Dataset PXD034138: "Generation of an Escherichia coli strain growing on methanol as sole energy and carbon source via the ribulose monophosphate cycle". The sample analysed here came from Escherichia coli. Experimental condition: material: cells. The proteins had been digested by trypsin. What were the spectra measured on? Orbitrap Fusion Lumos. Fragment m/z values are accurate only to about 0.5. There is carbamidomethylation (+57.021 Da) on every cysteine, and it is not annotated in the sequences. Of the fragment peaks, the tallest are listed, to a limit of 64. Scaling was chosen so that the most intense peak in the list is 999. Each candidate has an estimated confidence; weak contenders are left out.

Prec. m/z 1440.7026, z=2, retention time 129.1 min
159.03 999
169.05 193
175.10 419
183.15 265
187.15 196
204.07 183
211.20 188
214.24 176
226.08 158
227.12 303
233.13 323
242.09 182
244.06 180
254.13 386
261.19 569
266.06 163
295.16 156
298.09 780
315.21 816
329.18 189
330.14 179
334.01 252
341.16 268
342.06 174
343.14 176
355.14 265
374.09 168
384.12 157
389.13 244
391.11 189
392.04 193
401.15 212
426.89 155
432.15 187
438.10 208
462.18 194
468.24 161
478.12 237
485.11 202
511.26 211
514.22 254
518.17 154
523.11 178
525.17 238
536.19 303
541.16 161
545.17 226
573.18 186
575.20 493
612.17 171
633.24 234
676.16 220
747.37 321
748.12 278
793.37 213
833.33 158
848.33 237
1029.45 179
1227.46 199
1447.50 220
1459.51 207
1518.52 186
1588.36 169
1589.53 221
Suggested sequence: LFWQLPGVYSTAAGYTGGYTPNPTYR 90%
Elemental formula: C136H190N32O38
Precursor error: -0.4 ppm
Matched intensity: 25%
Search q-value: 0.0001
Measured neutral mass: 2879.391 Da
Residues whose order the peaks leave open: L1-F2, W3-Q4, L5-Y19, P21-N22, P23-Y25
Annotation: 175.10 is y1 | 536.19 is y4 | 747.37 is y6 | 848.33 is y7 | 261.19 is b2 | 575.20 is b4 | 518.17 is y4-H2O | 633.24 is y5-NH3 | 233.13 is a2 | 159.03 is immonium W